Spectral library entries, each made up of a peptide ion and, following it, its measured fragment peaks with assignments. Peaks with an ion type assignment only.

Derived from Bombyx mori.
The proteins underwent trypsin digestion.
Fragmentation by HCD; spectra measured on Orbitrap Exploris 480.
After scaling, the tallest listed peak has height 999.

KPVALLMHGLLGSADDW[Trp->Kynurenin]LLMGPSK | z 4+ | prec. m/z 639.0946
> 187.071 [59] <internal AD>
> 197.129 [53] <internal PV>
> 199.181 [63] <internal LL-28>
> 203.066 [97] <internal DD-28>
> 226.155 [97] <b2>
> 227.176 [45] <internal LL>
> 231.061 [104] <internal DD>
> 234.145 [109] <y2>
> 242.114 [71] <internal GPS>
> 268.167 [60] <internal PVA>
> 302.098 [56] <internal ADD>
> 306.111 [106] <internal DW[Trp->Kynurenin]>
> 307.214 [67] <b3-18>
> 313.188 [61] <y3-18>
> 325.224 [60] <b3>
> 331.124 [50] <internal GSAD>
> 331.198 [363] <y3>
> 370.207 [79] <y4-18>
> 388.220 [816] <y4>
> 396.262 [57] <b4>
> 465.768 [57] <b9-17^2>
> 474.279 [260] <b9^2>
> 509.343 [99] <b5>
> 519.260 [780] <y5>
> 530.822 [294] <b10^2>
> 587.362 [174] <b11^2>
> 614.328 [45] <y6-18>
> 615.874 [149] <b12^2>
> 622.434 [54] <b6>
> 632.345 [999] <y6>
> 650.384 [193] <b13-18^2>
> 659.391 [164] <b13^2>
> 685.902 [85] <b14-18^2>
> 686.404 [92] <b14-18^2 13C>
> 694.908 [105] <b14^2>
> 745.430 [374] <y7>
> 752.422 [219] <b15^2>
> 809.938 [184] <b16^2>
> 890.529 [71] <b8>
> 896.468 [50] <b17-17^2>
> 904.980 [117] <b17^2>
> 1060.634 [102] <b10>
> 1173.714 [87] <b11>
Assignment confidence: 90%

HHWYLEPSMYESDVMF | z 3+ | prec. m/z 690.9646
> 159.092 [200] <W immonium>
> 166.087 [999] <y1>
> 185.092 [114] <internal PS>
> 231.115 [82] <internal VM>
> 265.118 [92] <internal YE-28>
> 267.117 [61] <internal MY-28>
> 275.126 [449] <b2>
> 293.114 [253] <internal YE>
> 295.111 [65] <internal MY>
> 297.127 [311] <y2>
> 298.125 [130] <internal PSM-18>
> 314.099 [61] <internal ESD-18>
> 316.132 [90] <internal PSM>
> 332.110 [63] <internal ESD>
> 443.194 [104] <b3-18>
> 461.206 [178] <b3>
> 479.194 [70] <internal PSMY>
> 495.173 [102] <internal YESD>
> 516.741 [158] <b8-18^2>
> 525.745 [110] <b8^2>
> 582.258 [98] <b9-18^2>
> 591.260 [64] <b9^2>
> 624.269 [192] <b4>
> 737.351 [301] <b5>
> 838.404 [72] <a6>
> 866.396 [756] <b6>
> 1032.473 [165] <b8-18>
> 1050.480 [132] <b8>
> 1163.516 [92] <b9-18>
> 1181.524 [274] <b9>
> 1344.589 [61] <b10>
> 1675.697 [56] <b13>
Assignment confidence: 99%

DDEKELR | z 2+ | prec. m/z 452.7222
> 102.055 [471] <E immonium>
> 112.087 [80] <R-17 immonium>
> 158.092 [114] <y1-17>
> 175.119 [671] <y1>
> 203.066 [374] <a2>
> 217.082 [69] <internal DE-28>
> 231.062 [458] <b2>
> 240.134 [260] <internal EK-18>
> 245.077 [48] <internal DE>
> 258.145 [105] <internal EK>
> 264.660 [125] <y4-17^2>
> 271.178 [45] <y2-17>
> 273.174 [172] <y4^2>
> 288.203 [813] <y2>
> 328.690 [968] <y5-18^2>
> 337.697 [248] <y5^2>
> 342.094 [44] <b3-18>
> 369.178 [68] <internal EKE-18>
> 386.205 [67] <y6-18^2>
> 386.699 [69] <y6-17^2>
> 387.190 [40] <internal EKE>
> 395.209 [373] <y6^2>
> 399.236 [98] <y3-18>
> 417.246 [999] <y3>
> 443.718 [146] <precursor-18^2>
> 444.214 [152] <precursor-17^2>
> 528.319 [54] <y4-17>
> 545.341 [793] <y4>
> 599.232 [56] <b5-18>
> 617.244 [72] <b5>
> 656.374 [133] <y5-18>
> 674.385 [399] <y5>
> 789.409 [80] <y6>
Assignment confidence: 99%